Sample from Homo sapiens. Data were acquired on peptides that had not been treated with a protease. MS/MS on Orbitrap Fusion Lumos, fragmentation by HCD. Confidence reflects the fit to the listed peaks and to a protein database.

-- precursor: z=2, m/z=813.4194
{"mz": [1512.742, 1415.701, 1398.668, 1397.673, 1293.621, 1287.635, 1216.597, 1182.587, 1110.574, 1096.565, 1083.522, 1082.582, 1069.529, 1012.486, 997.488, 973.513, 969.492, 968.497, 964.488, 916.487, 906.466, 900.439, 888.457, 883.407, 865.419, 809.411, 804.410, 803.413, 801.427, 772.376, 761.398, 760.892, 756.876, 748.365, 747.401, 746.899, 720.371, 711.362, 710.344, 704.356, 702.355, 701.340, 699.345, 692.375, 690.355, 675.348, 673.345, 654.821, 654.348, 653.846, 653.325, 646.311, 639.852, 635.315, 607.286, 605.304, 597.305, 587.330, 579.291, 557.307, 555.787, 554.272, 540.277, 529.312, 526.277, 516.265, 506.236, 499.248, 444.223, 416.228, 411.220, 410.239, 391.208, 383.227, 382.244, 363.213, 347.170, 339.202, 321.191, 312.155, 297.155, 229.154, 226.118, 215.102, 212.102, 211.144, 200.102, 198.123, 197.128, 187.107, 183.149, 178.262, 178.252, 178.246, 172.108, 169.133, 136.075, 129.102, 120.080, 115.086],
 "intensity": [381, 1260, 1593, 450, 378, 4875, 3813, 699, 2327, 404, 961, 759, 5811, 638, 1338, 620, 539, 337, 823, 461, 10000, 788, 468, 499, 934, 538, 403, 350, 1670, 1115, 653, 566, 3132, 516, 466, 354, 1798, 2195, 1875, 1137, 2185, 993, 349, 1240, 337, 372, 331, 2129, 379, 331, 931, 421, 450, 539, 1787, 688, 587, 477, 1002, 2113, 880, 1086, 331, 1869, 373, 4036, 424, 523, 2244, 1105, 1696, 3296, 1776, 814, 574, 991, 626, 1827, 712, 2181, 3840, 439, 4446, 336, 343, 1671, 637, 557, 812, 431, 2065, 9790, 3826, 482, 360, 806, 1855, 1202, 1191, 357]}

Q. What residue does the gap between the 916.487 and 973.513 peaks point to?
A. The peaks are 57.026 apart, matching glycine (G) with residue mass 57.021.

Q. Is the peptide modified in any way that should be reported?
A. No modification to report.

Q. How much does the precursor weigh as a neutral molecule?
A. The neutral mass is 1624.824 Da, from (m/z − 1.00728) × 2.

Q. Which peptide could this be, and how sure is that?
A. {"LPQAFYPVGHPVDVS": 0.99}

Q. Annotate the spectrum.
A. 120.08 [imm(F)] | 136.08 [imm(Y)] | 169.13 [int PV-CO] | 172.11 [int QA-CO] | 183.15 [a2] | 187.11 [y2-H2O] | 197.13 [int PV] | 198.12 [int PQ-CO] | 200.10 [int QA] | 211.14 [b2] | 215.10 [int VD] | 226.12 [int PQ] | 297.16 [int PQA] | 312.16 [int PVD] | 321.19 [b3-H2O] | 339.20 [b3] | 347.17 [int QAF] | 382.24 [a4] | 391.21 [int PVGH] | 410.24 [b4] | 411.22 [int PVDV] | 444.22 [int PQAF] | 516.27 [y5] | 529.31 [a5] | 540.28 [b5-NH3] | 555.79 [b10^2] | 557.31 [b5] | 587.33 [int PVGHPV] | 607.29 [int PQAFY] | 635.32 [y6-H2O] | 653.33 [y6] | 653.85 [b12^2] | 654.35 [b12^2 13C] | 692.38 [a6] | 699.35 [y13-H2O^2] | 702.36 [b6-H2O] | 710.34 [y7] | 711.36 [b13^2] | 720.37 [b6] | 748.37 [y14-NH3^2] | 756.88 [y14^2] | 760.89 [b14^2] | 761.40 [b14^2 13C] | 804.41 [precursor-H2O^2] | 809.41 [y8] | 888.46 [y9-H2O] | 906.47 [y9] | 916.49 [b8] | 973.51 [b9] | 1069.53 [y10] | 1082.58 [a10] | 1110.57 [b10] | 1216.60 [y11] | 1287.64 [y12] | 1397.67 [y13-H2O] | 1398.67 [y13-NH3] | 1415.70 [y13] | 1512.74 [y14]

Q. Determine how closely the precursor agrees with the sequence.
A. The calculated value is m/z 813.4197, and the resulting error is -0.4 ppm.